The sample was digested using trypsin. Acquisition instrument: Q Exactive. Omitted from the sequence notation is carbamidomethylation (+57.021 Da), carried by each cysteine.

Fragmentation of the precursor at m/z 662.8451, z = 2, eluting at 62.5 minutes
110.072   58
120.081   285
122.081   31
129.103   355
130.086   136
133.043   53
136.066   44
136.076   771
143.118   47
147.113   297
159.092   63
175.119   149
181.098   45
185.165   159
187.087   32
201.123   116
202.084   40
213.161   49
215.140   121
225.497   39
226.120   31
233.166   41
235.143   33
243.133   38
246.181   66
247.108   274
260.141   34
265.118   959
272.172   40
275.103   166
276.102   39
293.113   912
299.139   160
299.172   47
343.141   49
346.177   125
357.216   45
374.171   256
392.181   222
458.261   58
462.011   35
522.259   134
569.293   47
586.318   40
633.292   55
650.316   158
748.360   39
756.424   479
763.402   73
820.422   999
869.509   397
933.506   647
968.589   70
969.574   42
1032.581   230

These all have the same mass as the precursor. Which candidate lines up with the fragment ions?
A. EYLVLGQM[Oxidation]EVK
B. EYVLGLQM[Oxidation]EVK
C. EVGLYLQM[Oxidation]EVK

Answer: B, EYVLGLQM[Oxidation]EVK. Count the b and y ions that match: 7 for A, 10 for B and 5 for C.

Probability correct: 99%
Assigned peaks:
* 129.103 = y1-H2O
* 130.086 = y1-NH3
* 136.076 = imm(Y)
* 147.113 = y1
* 185.165 = int VL-CO
* 213.161 = int VL
* 246.181 = y2
* 265.118 = a2
* 275.103 = b2-H2O
* 276.102 = int QM[Oxidation]
* 293.113 = b2
* 299.172 = int GLQ
* 357.216 = y3-H2O
* 374.171 = b3-H2O
* 392.181 = b3
* 458.261 = y4-CH4SO
* 522.259 = y4
* 586.318 = y5-CH4SO
* 633.292 = y5-NH3
* 650.316 = y5
* 756.424 = y7-CH4SO
* 763.402 = y6
* 820.422 = y7
* 869.509 = y8-CH4SO
* 933.506 = y8
* 1032.581 = y9